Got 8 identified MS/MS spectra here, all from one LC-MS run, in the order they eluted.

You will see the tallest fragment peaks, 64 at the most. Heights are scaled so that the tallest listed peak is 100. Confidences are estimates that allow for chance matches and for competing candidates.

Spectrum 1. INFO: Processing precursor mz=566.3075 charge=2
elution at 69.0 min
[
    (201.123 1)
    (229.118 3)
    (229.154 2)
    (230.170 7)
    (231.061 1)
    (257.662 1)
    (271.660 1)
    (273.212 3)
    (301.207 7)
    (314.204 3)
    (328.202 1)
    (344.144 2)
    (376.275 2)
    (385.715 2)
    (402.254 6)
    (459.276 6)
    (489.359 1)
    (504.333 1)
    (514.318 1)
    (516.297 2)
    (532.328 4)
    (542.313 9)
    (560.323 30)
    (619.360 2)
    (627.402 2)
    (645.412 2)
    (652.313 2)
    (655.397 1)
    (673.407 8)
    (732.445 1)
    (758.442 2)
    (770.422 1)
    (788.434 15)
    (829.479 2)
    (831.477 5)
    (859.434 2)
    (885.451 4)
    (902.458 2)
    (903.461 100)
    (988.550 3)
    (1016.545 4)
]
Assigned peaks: y2 +LP = 229.154, b1 +[+229.1629]-A = 301.207, b2 +T = 402.254, b3 +G = 459.276, b4 +T = 560.323, b5 +L = 673.407, b6 +D = 788.434, b7 +D = 903.461, b8 +L = 1016.545, b4-H2O = 542.313, b5-H2O = 655.397, b6-H2O = 770.422, b7-H2O = 885.451, a1 = 273.212, a4 = 532.328, a5 = 645.412, a8 = 988.550, int(LD-CO) = 201.123, int(LD) = 229.118, int(DD) = 231.061, int(LDD) = 344.144, tag ion = 230.170
Best match: [+229.1629]-ATGTLDDLP - very high, 99%
Formula: C46[13C]4H83N10[15N]O18
Precursor mass error: -1.6 ppm
Order taken from the database: none

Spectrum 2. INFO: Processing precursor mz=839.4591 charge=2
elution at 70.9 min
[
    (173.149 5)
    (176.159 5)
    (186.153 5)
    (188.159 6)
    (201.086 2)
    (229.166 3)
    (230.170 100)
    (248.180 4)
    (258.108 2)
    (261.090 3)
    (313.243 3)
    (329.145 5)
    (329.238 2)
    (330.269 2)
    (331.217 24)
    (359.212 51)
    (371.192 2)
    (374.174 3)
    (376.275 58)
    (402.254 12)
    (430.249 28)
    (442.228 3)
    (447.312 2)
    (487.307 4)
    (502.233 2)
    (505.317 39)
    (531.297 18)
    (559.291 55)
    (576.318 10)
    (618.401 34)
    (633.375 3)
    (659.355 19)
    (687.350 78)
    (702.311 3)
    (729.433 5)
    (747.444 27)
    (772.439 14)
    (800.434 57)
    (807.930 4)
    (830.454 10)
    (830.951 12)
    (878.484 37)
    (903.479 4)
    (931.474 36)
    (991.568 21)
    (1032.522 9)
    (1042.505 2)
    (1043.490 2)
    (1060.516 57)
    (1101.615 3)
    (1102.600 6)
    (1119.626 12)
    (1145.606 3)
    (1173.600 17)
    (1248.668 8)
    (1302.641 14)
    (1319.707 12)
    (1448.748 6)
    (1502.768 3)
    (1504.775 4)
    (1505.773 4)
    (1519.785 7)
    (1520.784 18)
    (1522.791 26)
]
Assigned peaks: y1 +K[+229.1629] = 376.275, y2 +E = 505.317, y3 +I = 618.401, y4 +E = 747.444, y5 +M = 878.484, y6 +L = 991.568, y7 +Q = 1119.626, y8 +E = 1248.668, y9 +A = 1319.707, b1 +[+229.1629]-E = 359.212, b2 +A = 430.249, b3 +E = 559.291, b4 +Q = 687.350, b5 +L = 800.434, b6 +M = 931.474, b7 +E = 1060.516, b8 +I = 1173.600, b9 +E = 1302.641, y2-H2O = 487.307, y4-H2O = 729.433, y7-H2O = 1101.615, y7-NH3 = 1102.600, b7-H2O = 1042.505, b7-NH3 = 1043.490, a1 = 331.217, a2 = 402.254, a3 = 531.297, a4 = 659.355, a5 = 772.439, a6 = 903.479, a7 = 1032.522, a8 = 1145.606, prec-H2O(2+) = 830.454, prec-NH3(2+) = 830.951, int(AE) = 201.086, int(EQ) = 258.108, int(ME) = 261.090, int(AEQ) = 329.145, int(EQL) = 371.192, int(LME) = 374.174, int(AEQL) = 442.228, int(EQLM) = 502.233, tag ion = 230.170
Best match: [+229.1629]-EAEQLMEIEK[+229.1629] - very high, 99%
Formula: C67[13C]8H126N14[15N]2O24S
Precursor mass error: -1.4 ppm
Order taken from the database: none

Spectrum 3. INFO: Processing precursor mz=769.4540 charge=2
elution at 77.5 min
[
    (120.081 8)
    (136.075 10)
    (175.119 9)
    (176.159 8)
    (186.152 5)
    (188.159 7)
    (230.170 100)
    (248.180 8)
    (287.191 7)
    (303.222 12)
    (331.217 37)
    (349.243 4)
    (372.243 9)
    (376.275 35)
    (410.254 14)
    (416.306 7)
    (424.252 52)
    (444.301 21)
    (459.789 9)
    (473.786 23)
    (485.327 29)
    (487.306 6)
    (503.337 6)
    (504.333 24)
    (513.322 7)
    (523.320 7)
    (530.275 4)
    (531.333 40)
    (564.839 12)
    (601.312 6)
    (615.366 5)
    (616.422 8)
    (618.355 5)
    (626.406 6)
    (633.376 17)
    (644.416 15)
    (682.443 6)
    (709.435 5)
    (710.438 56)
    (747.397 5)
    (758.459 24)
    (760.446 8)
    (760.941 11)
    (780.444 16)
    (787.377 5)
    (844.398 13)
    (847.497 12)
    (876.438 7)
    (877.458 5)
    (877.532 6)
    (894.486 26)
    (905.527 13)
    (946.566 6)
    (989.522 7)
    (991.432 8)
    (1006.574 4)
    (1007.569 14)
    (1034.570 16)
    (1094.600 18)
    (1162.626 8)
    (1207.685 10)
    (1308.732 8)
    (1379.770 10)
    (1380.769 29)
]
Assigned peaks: y1 +K[+229.1629] = 376.275, y2 +Q = 504.333, y3 +E = 633.376, y4 +F = 780.444, y5 +N = 894.486, y6 +I = 1007.569, y7 +S = 1094.600, y8 +L = 1207.685, b1 +[+229.1629]-T = 331.217, b2 +L = 444.301, b3 +S = 531.333, b4 +I = 644.416, b5 +N = 758.459, b6 +F = 905.527, b7 +E = 1034.570, b8 +Q = 1162.626, y2-NH3 = 487.306, y3-H2O = 615.366, y5-NH3 = 877.458, b3-H2O = 513.322, b4-H2O = 626.406, a1 = 303.222, a2 = 416.306, a3 = 503.337, a4 = 616.422, a6 = 877.532, a7 = 1006.574, prec-H2O(2+) = 760.446, prec-NH3(2+) = 760.941, F immonium = 120.081, tag ion = 230.170
Best match: [+229.1629]-TLSINFEQK[+229.1629] - very high, 99%
Formula: C64[13C]8H118N14[15N]2O20
Precursor mass error: +1.1 ppm
Order taken from the database: none

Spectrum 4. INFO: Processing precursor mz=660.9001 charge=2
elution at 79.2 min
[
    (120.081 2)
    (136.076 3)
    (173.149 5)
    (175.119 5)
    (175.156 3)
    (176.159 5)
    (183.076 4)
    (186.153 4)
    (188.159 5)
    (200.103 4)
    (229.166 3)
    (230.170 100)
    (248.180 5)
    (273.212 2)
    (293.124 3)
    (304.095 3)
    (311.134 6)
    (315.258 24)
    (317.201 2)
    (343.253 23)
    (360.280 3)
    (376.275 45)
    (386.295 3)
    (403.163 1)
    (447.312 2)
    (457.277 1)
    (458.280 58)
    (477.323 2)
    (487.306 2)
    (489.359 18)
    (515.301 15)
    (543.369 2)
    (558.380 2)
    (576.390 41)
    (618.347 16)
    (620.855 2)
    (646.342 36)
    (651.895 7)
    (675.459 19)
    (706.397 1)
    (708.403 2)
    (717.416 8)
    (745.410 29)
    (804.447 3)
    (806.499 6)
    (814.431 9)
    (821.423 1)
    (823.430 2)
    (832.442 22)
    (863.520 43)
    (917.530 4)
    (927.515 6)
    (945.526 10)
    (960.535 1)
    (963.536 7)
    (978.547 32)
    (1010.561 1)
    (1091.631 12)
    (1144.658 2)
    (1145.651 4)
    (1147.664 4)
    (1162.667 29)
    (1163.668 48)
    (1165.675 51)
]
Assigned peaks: y1 +K[+229.1629] = 376.275, y2 +L = 489.359, y3 +S = 576.390, y4 +V = 675.459, y5 +M = 806.499, y6 +G = 863.520, y7 +D = 978.547, b1 +[+229.1629]-I = 343.253, b2 +D = 458.280, b3 +G = 515.301, b4 +M = 646.342, b5 +V = 745.410, b6 +S = 832.442, b7 +L = 945.526, y3-H2O = 558.380, y7-H2O = 960.535, b6-H2O = 814.431, b7-H2O = 927.515, a1 = 315.258, a3 = 487.306, a4 = 618.347, a5 = 717.416, a6 = 804.447, a7 = 917.530, prec-H2O(2+) = 651.895, int(DGM) = 304.095, int(DGMV) = 403.163, tag ion = 230.170
Best match: [+229.1629]-IDGMVSLK[+229.1629] - very high, 99%
Formula: C53[13C]8H107N11[15N]2O16S
Precursor mass error: -2.4 ppm
Order taken from the database: none

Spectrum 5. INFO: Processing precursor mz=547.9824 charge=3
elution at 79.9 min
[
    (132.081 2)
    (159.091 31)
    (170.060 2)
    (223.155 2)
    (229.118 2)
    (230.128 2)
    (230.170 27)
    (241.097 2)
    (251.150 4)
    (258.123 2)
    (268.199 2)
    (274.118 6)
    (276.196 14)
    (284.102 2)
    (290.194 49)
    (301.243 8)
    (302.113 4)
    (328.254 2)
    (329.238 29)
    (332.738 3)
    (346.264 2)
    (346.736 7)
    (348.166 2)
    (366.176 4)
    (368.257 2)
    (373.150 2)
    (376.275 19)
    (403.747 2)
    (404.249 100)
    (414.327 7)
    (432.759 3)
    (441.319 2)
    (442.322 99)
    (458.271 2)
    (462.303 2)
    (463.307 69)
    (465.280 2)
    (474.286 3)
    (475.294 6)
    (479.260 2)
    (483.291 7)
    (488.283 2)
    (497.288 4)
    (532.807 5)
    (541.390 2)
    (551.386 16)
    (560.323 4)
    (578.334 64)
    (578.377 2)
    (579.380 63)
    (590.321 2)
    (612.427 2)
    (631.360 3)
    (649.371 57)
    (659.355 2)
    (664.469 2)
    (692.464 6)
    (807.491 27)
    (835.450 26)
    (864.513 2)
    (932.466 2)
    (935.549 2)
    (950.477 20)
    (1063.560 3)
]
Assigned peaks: y1 +K[+229.1629] = 376.275, y2 +S = 463.307, y3 +D = 578.334, y4 +A = 649.371, y5 +W = 835.450, y6 +D = 950.477, y7 +L = 1063.560, b1 +[+229.1629]-V = 329.238, b2 +L = 442.322, b3 +H = 579.380, b3(2+) = 290.194, b4 +L = 692.464, b4(2+) = 346.736, b5 +D = 807.491, b5(2+) = 404.249, b6(2+) +W = 497.288, b7(2+) +A = 532.807, b8(2+) +D = 590.321, y3-H2O = 560.323, y4-H2O = 631.360, y6-H2O = 932.466, b6-H2O(2+) = 488.283, a1 = 301.243, a2 = 414.327, a3 = 551.386, a4 = 664.469, int(LH-CO) = 223.155, int(LD) = 229.118, int(WA-CO) = 230.128, int(LH) = 251.150, int(WA) = 258.123, int(DW-CO) = 274.118, int(DW) = 302.113, int(HLD) = 366.176, int(DWA) = 373.150, int(LHLD) = 479.260, W immonium = 159.091, tag ion = 230.170
Best match: [+229.1629]-VLHLDWADSK[+229.1629] - very high, 99%
Formula: C70[13C]8H122N16[15N]2O20
Precursor mass error: -2.3 ppm
Order taken from the database: none

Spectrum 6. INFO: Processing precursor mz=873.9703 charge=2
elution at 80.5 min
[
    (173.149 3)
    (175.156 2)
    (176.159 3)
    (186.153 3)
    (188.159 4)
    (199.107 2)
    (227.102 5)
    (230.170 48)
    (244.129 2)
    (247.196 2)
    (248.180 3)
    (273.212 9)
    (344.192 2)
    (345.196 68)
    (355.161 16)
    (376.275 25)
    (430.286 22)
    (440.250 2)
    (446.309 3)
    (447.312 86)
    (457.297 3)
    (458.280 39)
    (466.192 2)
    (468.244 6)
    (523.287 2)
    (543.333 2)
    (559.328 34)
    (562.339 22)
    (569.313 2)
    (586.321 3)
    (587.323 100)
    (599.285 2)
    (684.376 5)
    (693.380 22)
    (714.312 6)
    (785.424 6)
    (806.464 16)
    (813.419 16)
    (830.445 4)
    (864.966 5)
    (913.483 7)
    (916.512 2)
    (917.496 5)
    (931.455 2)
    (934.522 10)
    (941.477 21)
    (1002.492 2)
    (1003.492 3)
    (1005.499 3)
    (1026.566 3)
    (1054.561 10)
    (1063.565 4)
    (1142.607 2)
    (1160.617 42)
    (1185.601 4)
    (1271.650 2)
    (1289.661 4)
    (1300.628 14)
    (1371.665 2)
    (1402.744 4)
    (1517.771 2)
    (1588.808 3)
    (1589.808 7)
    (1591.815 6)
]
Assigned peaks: y1 +K[+229.1629] = 376.275, y2 +A = 447.312, y3 +D = 562.339, y4 +M = 693.380, y5 +L = 806.464, y6 +Q = 934.522, y7 +E = 1063.565, y8 +P = 1160.617, y9 +E = 1289.661, y10 +L = 1402.744, b1 +[+229.1629]-D = 345.196, b2 +L = 458.280, b3 +E = 587.323, b4 +P = 684.376, b5 +E = 813.419, b6 +Q = 941.477, b7 +L = 1054.561, b8 +M = 1185.601, b9 +D = 1300.628, b10 +A = 1371.665, y6-H2O = 916.512, y6-NH3 = 917.496, y8-H2O = 1142.607, y9-H2O = 1271.650, b3-H2O = 569.313, a2 = 430.286, a3 = 559.328, a5 = 785.424, a6 = 913.483, a7 = 1026.566, prec-H2O(2+) = 864.966, int(EP-CO) = 199.107, int(EP) = 227.102, int(PEQ) = 355.161, int(PEQL) = 468.244, int(PEQLM) = 599.285, int(PEQLMD) = 714.312, tag ion = 230.170
Best match: [+229.1629]-DLEPEQLMDAK[+229.1629] - very high, 99%
Formula: C70[13C]8H129N15[15N]2O25S
Precursor mass error: -0.8 ppm
Order taken from the database: none

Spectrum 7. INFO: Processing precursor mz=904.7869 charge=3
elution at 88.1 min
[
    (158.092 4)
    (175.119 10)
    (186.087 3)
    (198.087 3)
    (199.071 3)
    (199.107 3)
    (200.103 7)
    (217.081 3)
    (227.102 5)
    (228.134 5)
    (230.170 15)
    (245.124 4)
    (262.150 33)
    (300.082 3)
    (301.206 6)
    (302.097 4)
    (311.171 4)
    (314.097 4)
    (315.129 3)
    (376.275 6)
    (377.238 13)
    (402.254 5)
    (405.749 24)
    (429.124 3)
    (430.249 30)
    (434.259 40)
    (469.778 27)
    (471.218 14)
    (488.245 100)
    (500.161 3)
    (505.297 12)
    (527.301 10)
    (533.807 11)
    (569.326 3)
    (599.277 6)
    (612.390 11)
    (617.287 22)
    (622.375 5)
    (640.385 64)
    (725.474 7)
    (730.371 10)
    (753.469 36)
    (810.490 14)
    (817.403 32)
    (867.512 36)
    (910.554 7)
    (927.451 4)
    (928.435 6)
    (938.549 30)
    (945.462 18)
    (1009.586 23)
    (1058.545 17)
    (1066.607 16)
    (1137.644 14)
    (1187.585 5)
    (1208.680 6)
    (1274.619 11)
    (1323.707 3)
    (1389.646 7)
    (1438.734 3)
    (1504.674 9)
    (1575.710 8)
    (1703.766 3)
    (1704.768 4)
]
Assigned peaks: y1 +R = 175.119, y2 +S = 262.150, y4 +PE = 488.245, y5 +E = 617.287, y6 +L = 730.371, y7 +S = 817.403, y8 +Q = 945.462, y9 +L = 1058.545, y10 +E = 1187.585, y11 +S = 1274.619, y12 +D = 1389.646, y13 +D = 1504.674, y14 +A = 1575.710, y16 +GA = 1703.766, b1 +[+229.1629]-A = 301.206, b2 +E = 430.249, b3 +P = 527.301, b4 +L = 640.385, b5 +L = 753.469, b6 +G = 810.490, b7 +G = 867.512, b8 +A = 938.549, b9 +A = 1009.586, b10 +G = 1066.607, b11 +A = 1137.644, b12 +A = 1208.680, b13 +D = 1323.707, b14 +D = 1438.734, y1-NH3 = 158.092, y2-NH3 = 245.124, y4-NH3 = 471.218, y5-H2O = 599.277, y8-H2O = 927.451, y8-NH3 = 928.435, b4-H2O = 622.375, a2 = 402.254, a4 = 612.390, a5 = 725.474, a8 = 910.554, int(GGA) = 186.087, int(SE-H2O) = 199.071, int(EP-CO) = 199.107, int(GAA) = 200.103, int(SE) = 217.081, int(EP) = 227.102, int(LGG) = 228.134, int(ADD) = 302.097, int(GAAD) = 315.129, tag ion = 230.170, y16+i = 1704.768
Best match: [+229.1629]-AEPLLGGAAGAADDSELQSLEPESR - very high, 99%
Formula: C111[13C]4H187N30[15N]O44
Precursor mass error: -2.4 ppm
Order taken from the database: P22-E23

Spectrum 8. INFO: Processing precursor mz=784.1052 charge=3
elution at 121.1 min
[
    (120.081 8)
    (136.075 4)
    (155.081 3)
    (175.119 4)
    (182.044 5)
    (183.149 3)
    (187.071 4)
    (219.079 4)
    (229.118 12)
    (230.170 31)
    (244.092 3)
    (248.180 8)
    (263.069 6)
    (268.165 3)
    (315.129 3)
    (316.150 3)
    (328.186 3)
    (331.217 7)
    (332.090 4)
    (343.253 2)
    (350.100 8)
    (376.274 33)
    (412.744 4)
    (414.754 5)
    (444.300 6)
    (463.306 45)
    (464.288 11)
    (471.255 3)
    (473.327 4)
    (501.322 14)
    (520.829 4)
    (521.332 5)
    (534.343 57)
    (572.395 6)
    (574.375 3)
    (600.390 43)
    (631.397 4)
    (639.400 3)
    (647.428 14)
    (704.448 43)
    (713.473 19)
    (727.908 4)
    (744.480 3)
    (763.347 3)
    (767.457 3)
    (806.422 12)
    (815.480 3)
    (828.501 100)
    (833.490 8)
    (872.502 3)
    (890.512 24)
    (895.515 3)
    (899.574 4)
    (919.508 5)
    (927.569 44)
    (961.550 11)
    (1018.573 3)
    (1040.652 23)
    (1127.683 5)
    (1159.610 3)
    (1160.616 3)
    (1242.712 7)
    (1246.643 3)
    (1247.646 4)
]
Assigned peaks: y1 +K[+229.1629] = 376.274, y2 +S = 463.306, y3 +A = 534.343, y4 +L = 647.428, y5 +G = 704.448, y6 +E = 833.490, y7 +G = 890.512, y8 +A = 961.550, b1 +[+229.1629]-T = 331.217, b2 +L = 444.300, b3 +G = 501.322, b4 +V = 600.390, b5 +I = 713.473, b6 +D = 828.501, b7 +V = 927.569, b8 +L = 1040.652, b9 +S = 1127.683, b10 +D = 1242.712, y6-H2O = 815.480, y7-H2O = 872.502, y10-CH4SO = 1159.610, y11-CH4SO = 1246.643, a3 = 473.327, a4 = 572.395, a7 = 899.574, int(GE) = 187.071, int(M[+15.9949]A) = 219.079, int(ID) = 229.118, int(GEG) = 244.092, int(DM[+15.9949]) = 263.069, int(AGEG) = 315.129, int(LSD) = 316.150, int(VID) = 328.186, int(SDM[+15.9949]-H2O) = 332.090, int(SDM[+15.9949]) = 350.100, tag ion = 230.170, y10-CH4SO+i = 1160.616, y11-CH4SO+i = 1247.646
Best match: [+229.1629]-TLGVIDVLSDM[+15.9949]AGEGLASK[+229.1629] - very high, 99%
Formula: C96[13C]8H178N22[15N]2O34S
Precursor mass error: +3.0 ppm
Order taken from the database: none

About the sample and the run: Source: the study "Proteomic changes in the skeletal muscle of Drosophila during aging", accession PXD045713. organism=Drosophila melanogaster. Experimental condition: run type: fraction series; strain: w1118; material: thorax (skeletal muscle), male; mixed conditions: age 1 week and 8 weeks; fraction: 2. Enzyme: trypsin. Instrument and fragmentation method: Orbitrap Fusion, HCD.